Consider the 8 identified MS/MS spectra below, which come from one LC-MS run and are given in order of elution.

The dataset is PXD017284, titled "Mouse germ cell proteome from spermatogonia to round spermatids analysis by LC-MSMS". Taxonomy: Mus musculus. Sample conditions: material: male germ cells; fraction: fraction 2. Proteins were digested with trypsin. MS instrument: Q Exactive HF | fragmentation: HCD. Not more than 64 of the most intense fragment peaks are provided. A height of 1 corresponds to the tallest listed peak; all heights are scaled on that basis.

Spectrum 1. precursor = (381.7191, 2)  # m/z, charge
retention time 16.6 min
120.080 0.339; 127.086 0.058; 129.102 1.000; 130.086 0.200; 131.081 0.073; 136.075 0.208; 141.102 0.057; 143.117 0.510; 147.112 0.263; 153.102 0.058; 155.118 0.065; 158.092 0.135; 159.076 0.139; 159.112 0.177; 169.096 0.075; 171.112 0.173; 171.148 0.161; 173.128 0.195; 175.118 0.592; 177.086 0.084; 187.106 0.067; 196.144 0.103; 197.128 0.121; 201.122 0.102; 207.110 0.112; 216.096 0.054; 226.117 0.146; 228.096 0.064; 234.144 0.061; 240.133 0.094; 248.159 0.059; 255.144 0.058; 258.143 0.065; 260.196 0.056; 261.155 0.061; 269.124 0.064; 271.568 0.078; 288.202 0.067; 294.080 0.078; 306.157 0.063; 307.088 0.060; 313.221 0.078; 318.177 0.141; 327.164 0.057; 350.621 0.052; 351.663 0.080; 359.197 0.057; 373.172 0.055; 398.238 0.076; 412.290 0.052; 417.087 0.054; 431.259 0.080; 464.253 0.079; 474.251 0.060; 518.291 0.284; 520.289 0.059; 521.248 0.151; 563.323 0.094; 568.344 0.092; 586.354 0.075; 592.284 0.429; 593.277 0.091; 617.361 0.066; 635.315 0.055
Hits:
- KLAVSSAS - 90%
Fragment ions:
120.080 0.339 <?>; 127.086 0.058 <?>; 129.102 1.000 <?>; 130.086 0.200 <?>; 131.081 0.073 <?>; 136.075 0.208 <?>; 141.102 0.057 <?>; 143.117 0.510 <?>; 147.112 0.263 <?>; 153.102 0.058 <?>; 155.118 0.065 <?>; 158.092 0.135 <?>; 159.076 0.139 <y2-H2O>; 159.112 0.177 <?>; 169.096 0.075 <?>; 171.112 0.173 <?>; 171.148 0.161 <?>; 173.128 0.195 <?>; 175.118 0.592 <?>; 177.086 0.084 <y2>; 187.106 0.067 <?>; 196.144 0.103 <?>; 197.128 0.121 <?>; 201.122 0.102 <?>; 207.110 0.112 <?>; 216.096 0.054 <?>; 226.117 0.146 <?>; 228.096 0.064 <?>; 234.144 0.061 <?>; 240.133 0.094 <?>; 248.159 0.059 <?>; 255.144 0.058 <?>; 258.143 0.065 <?>; 260.196 0.056 <?>; 261.155 0.061 <?>; 269.124 0.064 <?>; 271.568 0.078 <?>; 288.202 0.067 <?>; 294.080 0.078 <?>; 306.157 0.063 <?>; 307.088 0.060 <?>; 313.221 0.078 <b3>; 318.177 0.141 <?>; 327.164 0.057 <?>; 350.621 0.052 <?>; 351.663 0.080 <?>; 359.197 0.057 <?>; 373.172 0.055 <?>; 398.238 0.076 <?>; 412.290 0.052 <b4>; 417.087 0.054 <?>; 431.259 0.080 <?>; 464.253 0.079 <?>; 474.251 0.060 <?>; 518.291 0.284 <?>; 520.289 0.059 <?>; 521.248 0.151 <?>; 563.323 0.094 <?>; 568.344 0.092 <b6-H2O>; 586.354 0.075 <b6>; 592.284 0.429 <?>; 593.277 0.091 <?>; 617.361 0.066 <?>; 635.315 0.055 <?>

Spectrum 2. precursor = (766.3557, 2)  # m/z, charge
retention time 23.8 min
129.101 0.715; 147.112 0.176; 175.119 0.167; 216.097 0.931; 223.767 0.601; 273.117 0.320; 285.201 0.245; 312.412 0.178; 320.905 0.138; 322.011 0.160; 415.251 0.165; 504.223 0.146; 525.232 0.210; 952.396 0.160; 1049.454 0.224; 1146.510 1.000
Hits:
- NTGLPPPGSSTSTC(cam)R - 90%
Fragment ions:
129.101 0.715 <?>; 147.112 0.176 <?>; 175.119 0.167 <y1>; 216.097 0.931 <b2>; 223.767 0.601 <?>; 273.117 0.320 <b3>; 285.201 0.245 <?>; 312.412 0.178 <?>; 320.905 0.138 <?>; 322.011 0.160 <?>; 415.251 0.165 <?>; 504.223 0.146 <?>; 525.232 0.210 <y10 2+>; 952.396 0.160 <y9>; 1049.454 0.224 <y10>; 1146.510 1.000 <y11>

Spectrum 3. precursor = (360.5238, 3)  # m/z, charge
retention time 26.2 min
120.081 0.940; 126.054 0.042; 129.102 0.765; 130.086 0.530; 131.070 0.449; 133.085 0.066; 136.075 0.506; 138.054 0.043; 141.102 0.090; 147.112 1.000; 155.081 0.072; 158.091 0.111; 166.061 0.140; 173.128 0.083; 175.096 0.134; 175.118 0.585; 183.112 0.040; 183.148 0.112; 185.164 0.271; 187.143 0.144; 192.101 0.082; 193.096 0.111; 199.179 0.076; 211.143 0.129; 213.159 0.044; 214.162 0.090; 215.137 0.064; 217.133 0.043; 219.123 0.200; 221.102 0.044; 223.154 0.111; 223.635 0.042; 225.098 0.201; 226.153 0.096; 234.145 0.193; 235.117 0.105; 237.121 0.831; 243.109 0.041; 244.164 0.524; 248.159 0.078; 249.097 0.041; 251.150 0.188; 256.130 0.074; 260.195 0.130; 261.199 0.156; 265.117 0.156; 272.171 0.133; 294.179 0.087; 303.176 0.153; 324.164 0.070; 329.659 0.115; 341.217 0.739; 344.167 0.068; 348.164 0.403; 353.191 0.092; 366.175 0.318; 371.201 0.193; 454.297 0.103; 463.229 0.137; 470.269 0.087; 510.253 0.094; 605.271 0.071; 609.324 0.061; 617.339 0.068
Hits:
- HLDPFVHSK - 99%
Fragment ions:
120.081 0.940 <imm. F>; 126.054 0.042 <?>; 129.102 0.765 <y1-H2O>; 130.086 0.530 <y1-NH3>; 131.070 0.449 <?>; 133.085 0.066 <?>; 136.075 0.506 <?>; 138.054 0.043 <?>; 141.102 0.090 <?>; 147.112 1.000 <y1>; 155.081 0.072 <?>; 158.091 0.111 <?>; 166.061 0.140 <?>; 173.128 0.083 <?>; 175.096 0.134 <?>; 175.118 0.585 <?>; 183.112 0.040 <?>; 183.148 0.112 <?>; 185.164 0.271 <?>; 187.143 0.144 <?>; 192.101 0.082 <?>; 193.096 0.111 <?>; 199.179 0.076 <?>; 211.143 0.129 <?>; 213.159 0.044 <?>; 214.162 0.090 <?>; 215.137 0.064 <?>; 217.133 0.043 <?>; 219.123 0.200 <?>; 221.102 0.044 <?>; 223.154 0.111 <a2>; 223.635 0.042 <?>; 225.098 0.201 <?>; 226.153 0.096 <?>; 234.145 0.193 <y2>; 235.117 0.105 <?>; 237.121 0.831 <?>; 243.109 0.041 <?>; 244.164 0.524 <?>; 248.159 0.078 <?>; 249.097 0.041 <?>; 251.150 0.188 <b2>; 256.130 0.074 <?>; 260.195 0.130 <?>; 261.199 0.156 <?>; 265.117 0.156 <?>; 272.171 0.133 <?>; 294.179 0.087 <?>; 303.176 0.153 <?>; 324.164 0.070 <VHS internal>; 329.659 0.115 <?>; 341.217 0.739 <?>; 344.167 0.068 <?>; 348.164 0.403 <b3-H2O>; 353.191 0.092 <y3-H2O>; 366.175 0.318 <b3>; 371.201 0.193 <y3>; 454.297 0.103 <?>; 463.229 0.137 <b4>; 470.269 0.087 <y4>; 510.253 0.094 <?>; 605.271 0.071 <?>; 609.324 0.061 <?>; 617.339 0.068 <y5>

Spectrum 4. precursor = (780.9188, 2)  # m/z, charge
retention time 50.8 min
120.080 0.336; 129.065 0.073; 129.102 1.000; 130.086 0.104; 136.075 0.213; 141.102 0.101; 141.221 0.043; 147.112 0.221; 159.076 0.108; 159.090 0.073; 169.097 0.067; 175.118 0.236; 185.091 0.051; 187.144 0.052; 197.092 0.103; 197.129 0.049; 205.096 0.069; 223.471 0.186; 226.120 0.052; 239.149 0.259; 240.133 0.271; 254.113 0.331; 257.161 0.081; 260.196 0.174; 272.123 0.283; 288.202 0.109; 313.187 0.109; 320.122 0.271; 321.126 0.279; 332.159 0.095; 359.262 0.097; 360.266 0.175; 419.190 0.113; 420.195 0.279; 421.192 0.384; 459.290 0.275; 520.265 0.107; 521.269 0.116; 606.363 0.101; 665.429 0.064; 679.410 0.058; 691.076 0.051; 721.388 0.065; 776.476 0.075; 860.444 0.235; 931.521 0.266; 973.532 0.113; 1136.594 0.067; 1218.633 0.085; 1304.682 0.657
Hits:
- KQPAYLGGESLELR - 90%
Fragment ions:
120.080 0.336 <?>; 129.065 0.073 <?>; 129.102 1.000 <?>; 130.086 0.104 <?>; 136.075 0.213 <imm. Y>; 141.102 0.101 <?>; 141.221 0.043 <?>; 147.112 0.221 <?>; 159.076 0.108 <?>; 159.090 0.073 <?>; 169.097 0.067 <?>; 175.118 0.236 <y1>; 185.091 0.051 <?>; 187.144 0.052 <?>; 197.092 0.103 <?>; 197.129 0.049 <?>; 205.096 0.069 <?>; 223.471 0.186 <?>; 226.120 0.052 <?>; 239.149 0.259 <b2-H2O>; 240.133 0.271 <b2-NH3>; 254.113 0.331 <?>; 257.161 0.081 <b2>; 260.196 0.174 <?>; 272.123 0.283 <?>; 288.202 0.109 <y2>; 313.187 0.109 <?>; 320.122 0.271 <?>; 321.126 0.279 <?>; 332.159 0.095 <PAY internal>; 359.262 0.097 <?>; 360.266 0.175 <?>; 419.190 0.113 <?>; 420.195 0.279 <?>; 421.192 0.384 <?>; 459.290 0.275 <?>; 520.265 0.107 <?>; 521.269 0.116 <?>; 606.363 0.101 <?>; 665.429 0.064 <?>; 679.410 0.058 <?>; 691.076 0.051 <?>; 721.388 0.065 <?>; 776.476 0.075 <?>; 860.444 0.235 <y8>; 931.521 0.266 <?>; 973.532 0.113 <y9>; 1136.594 0.067 <y10>; 1218.633 0.085 <?>; 1304.682 0.657 <y12>

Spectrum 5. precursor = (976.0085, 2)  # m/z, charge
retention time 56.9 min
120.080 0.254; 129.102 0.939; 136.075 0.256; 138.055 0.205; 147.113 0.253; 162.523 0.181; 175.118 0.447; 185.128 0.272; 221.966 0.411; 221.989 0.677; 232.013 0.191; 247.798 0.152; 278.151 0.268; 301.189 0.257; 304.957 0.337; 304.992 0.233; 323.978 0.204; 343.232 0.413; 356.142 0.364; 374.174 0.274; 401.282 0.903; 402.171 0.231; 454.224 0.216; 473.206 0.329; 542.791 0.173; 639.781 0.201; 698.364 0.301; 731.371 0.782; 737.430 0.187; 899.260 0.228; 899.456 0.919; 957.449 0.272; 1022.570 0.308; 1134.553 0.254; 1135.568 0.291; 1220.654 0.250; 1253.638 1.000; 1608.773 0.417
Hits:
- KLTPEEPGSLPAPNLEMK - 90%
Fragment ions:
120.080 0.254 <?>; 129.102 0.939 <y1-H2O>; 136.075 0.256 <?>; 138.055 0.205 <?>; 147.113 0.253 <y1>; 162.523 0.181 <?>; 175.118 0.447 <?>; 185.128 0.272 <?>; 221.966 0.411 <?>; 221.989 0.677 <?>; 232.013 0.191 <?>; 247.798 0.152 <?>; 278.151 0.268 <y2>; 301.189 0.257 <?>; 304.957 0.337 <?>; 304.992 0.233 <?>; 323.978 0.204 <?>; 343.232 0.413 <b3>; 356.142 0.364 <PEE internal>; 374.174 0.274 <LEM internal>; 401.282 0.903 <?>; 402.171 0.231 <?>; 454.224 0.216 <PNLE internal>; 473.206 0.329 <?>; 542.791 0.173 <?>; 639.781 0.201 <?>; 698.364 0.301 <b6>; 731.371 0.782 <y6>; 737.430 0.187 <?>; 899.260 0.228 <?>; 899.456 0.919 <y8>; 957.449 0.272 <?>; 1022.570 0.308 <?>; 1134.553 0.254 <?>; 1135.568 0.291 <?>; 1220.654 0.250 <b12>; 1253.638 1.000 <y12>; 1608.773 0.417 <y15>

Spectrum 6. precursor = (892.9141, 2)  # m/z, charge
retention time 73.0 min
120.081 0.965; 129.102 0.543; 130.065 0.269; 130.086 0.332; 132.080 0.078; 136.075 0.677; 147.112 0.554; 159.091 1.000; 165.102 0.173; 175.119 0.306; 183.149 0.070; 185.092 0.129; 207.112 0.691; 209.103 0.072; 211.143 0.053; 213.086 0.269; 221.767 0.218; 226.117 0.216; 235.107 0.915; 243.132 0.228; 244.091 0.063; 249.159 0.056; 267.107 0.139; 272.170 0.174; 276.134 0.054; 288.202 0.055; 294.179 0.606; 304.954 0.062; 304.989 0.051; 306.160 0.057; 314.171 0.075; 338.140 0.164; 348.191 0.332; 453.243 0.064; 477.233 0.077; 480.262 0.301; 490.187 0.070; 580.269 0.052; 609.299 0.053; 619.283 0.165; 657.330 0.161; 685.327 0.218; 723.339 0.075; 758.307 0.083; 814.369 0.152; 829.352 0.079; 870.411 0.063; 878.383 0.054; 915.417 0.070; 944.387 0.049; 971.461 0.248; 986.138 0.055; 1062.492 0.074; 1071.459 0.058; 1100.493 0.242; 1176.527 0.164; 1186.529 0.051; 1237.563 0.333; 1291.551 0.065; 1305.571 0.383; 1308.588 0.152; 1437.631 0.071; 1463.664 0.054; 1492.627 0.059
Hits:
- AYLEAHETFNEWFK - 99%
Fragment ions:
120.081 0.965 <imm. F>; 129.102 0.543 <y1-H2O>; 130.065 0.269 <?>; 130.086 0.332 <y1-NH3>; 132.080 0.078 <?>; 136.075 0.677 <imm. Y>; 147.112 0.554 <y1>; 159.091 1.000 <imm. W>; 165.102 0.173 <?>; 175.119 0.306 <?>; 183.149 0.070 <?>; 185.092 0.129 <?>; 207.112 0.691 <a2>; 209.103 0.072 <AH internal>; 211.143 0.053 <?>; 213.086 0.269 <?>; 221.767 0.218 <?>; 226.117 0.216 <?>; 235.107 0.915 <b2>; 243.132 0.228 <LE internal>; 244.091 0.063 <NE internal>; 249.159 0.056 <?>; 267.107 0.139 <HE internal>; 272.170 0.174 <?>; 276.134 0.054 <?>; 288.202 0.055 <?>; 294.179 0.606 <y2>; 304.954 0.062 <?>; 304.989 0.051 <?>; 306.160 0.057 <?>; 314.171 0.075 <LEA internal>; 338.140 0.164 <?>; 348.191 0.332 <b3>; 453.243 0.064 <?>; 477.233 0.077 <b4>; 480.262 0.301 <y3>; 490.187 0.070 <?>; 580.269 0.052 <?>; 609.299 0.053 <y4>; 619.283 0.165 <y9 2+>; 657.330 0.161 <a6>; 685.327 0.218 <b6>; 723.339 0.075 <y5>; 758.307 0.083 <?>; 814.369 0.152 <b7>; 829.352 0.079 <?>; 870.411 0.063 <y6>; 878.383 0.054 <?>; 915.417 0.070 <b8>; 944.387 0.049 <?>; 971.461 0.248 <y7>; 986.138 0.055 <?>; 1062.492 0.074 <b9>; 1071.459 0.058 <?>; 1100.493 0.242 <y8>; 1176.527 0.164 <b10>; 1186.529 0.051 <?>; 1237.563 0.333 <y9>; 1291.551 0.065 <?>; 1305.571 0.383 <b11>; 1308.588 0.152 <y10>; 1437.631 0.071 <y11>; 1463.664 0.054 <?>; 1492.627 0.059 <?>

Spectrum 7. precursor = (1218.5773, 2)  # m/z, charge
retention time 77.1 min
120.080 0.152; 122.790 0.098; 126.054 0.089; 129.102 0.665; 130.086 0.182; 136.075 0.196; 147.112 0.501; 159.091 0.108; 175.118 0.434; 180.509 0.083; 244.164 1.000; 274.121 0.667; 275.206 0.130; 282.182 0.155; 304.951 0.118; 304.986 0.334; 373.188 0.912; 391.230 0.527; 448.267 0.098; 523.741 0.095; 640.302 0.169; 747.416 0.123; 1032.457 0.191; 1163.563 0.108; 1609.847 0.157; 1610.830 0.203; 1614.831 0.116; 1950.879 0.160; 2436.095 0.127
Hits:
- LC(cam)VIAEC(cam)GELKEGDDWGIFPK - 90%
Fragment ions:
120.080 0.152 <imm. F>; 122.790 0.098 <?>; 126.054 0.089 <?>; 129.102 0.665 <y1-H2O>; 130.086 0.182 <y1-NH3>; 136.075 0.196 <?>; 147.112 0.501 <y1>; 159.091 0.108 <imm. W>; 175.118 0.434 <?>; 180.509 0.083 <?>; 244.164 1.000 <y2>; 274.121 0.667 <b2>; 275.206 0.130 <?>; 282.182 0.155 <?>; 304.951 0.118 <?>; 304.986 0.334 <?>; 373.188 0.912 <b3>; 391.230 0.527 <y3>; 448.267 0.098 <?>; 523.741 0.095 <?>; 640.302 0.169 <?>; 747.416 0.123 <y6>; 1032.457 0.191 <?>; 1163.563 0.108 <?>; 1609.847 0.157 <?>; 1610.830 0.203 <?>; 1614.831 0.116 <?>; 1950.879 0.160 <y17>; 2436.095 0.127 <?>

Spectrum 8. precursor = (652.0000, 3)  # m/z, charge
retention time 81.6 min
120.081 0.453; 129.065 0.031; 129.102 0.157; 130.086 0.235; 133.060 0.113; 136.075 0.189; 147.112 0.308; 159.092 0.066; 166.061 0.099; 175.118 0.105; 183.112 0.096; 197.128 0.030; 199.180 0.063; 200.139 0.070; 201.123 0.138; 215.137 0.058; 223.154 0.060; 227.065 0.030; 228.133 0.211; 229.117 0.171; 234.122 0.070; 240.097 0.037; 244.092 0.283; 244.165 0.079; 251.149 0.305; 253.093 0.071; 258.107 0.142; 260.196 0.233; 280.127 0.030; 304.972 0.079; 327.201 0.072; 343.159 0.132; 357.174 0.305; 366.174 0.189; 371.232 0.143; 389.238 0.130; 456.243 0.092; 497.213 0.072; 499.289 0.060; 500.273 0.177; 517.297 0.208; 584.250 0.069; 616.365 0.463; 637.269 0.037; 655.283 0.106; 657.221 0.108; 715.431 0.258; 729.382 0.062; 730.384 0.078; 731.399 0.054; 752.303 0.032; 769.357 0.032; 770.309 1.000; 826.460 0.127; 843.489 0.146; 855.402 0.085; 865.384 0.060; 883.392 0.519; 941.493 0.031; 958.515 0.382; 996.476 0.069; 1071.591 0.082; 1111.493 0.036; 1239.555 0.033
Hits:
- IHDMSADILDQVVQEIK - 99%
Fragment ions:
120.081 0.453 <?>; 129.065 0.031 <?>; 129.102 0.157 <y1-H2O>; 130.086 0.235 <y1-NH3>; 133.060 0.113 <?>; 136.075 0.189 <?>; 147.112 0.308 <y1>; 159.092 0.066 <?>; 166.061 0.099 <?>; 175.118 0.105 <?>; 183.112 0.096 <?>; 197.128 0.030 <?>; 199.180 0.063 <?>; 200.139 0.070 <QV-CO internal>; 201.123 0.138 <DI-CO internal>; 215.137 0.058 <?>; 223.154 0.060 <a2>; 227.065 0.030 <?>; 228.133 0.211 <QV internal>; 229.117 0.171 <DI internal>; 234.122 0.070 <?>; 240.097 0.037 <QE-H2O internal>; 244.092 0.283 <DQ internal>; 244.165 0.079 <?>; 251.149 0.305 <b2>; 253.093 0.071 <HD internal>; 258.107 0.142 <QE internal>; 260.196 0.233 <y2>; 280.127 0.030 <?>; 304.972 0.079 <?>; 327.201 0.072 <QVV internal>; 343.159 0.132 <DQV internal>; 357.174 0.305 <LDQ internal>; 366.174 0.189 <b3>; 371.232 0.143 <y3-H2O>; 389.238 0.130 <y3>; 456.243 0.092 <LDQV internal>; 497.213 0.072 <b4>; 499.289 0.060 <y4-H2O>; 500.273 0.177 <y4-NH3>; 517.297 0.208 <y4>; 584.250 0.069 <b5>; 616.365 0.463 <y5>; 637.269 0.037 <b6-H2O>; 655.283 0.106 <b6>; 657.221 0.108 <?>; 715.431 0.258 <y6>; 729.382 0.062 <y13 2+>; 730.384 0.078 <?>; 731.399 0.054 <?>; 752.303 0.032 <b7-H2O>; 769.357 0.032 <?>; 770.309 1.000 <b7>; 826.460 0.127 <y7-NH3>; 843.489 0.146 <y7>; 855.402 0.085 <a8>; 865.384 0.060 <b8-H2O>; 883.392 0.519 <b8>; 941.493 0.031 <y8-NH3>; 958.515 0.382 <y8>; 996.476 0.069 <b9>; 1071.591 0.082 <y9>; 1111.493 0.036 <b10>; 1239.555 0.033 <b11>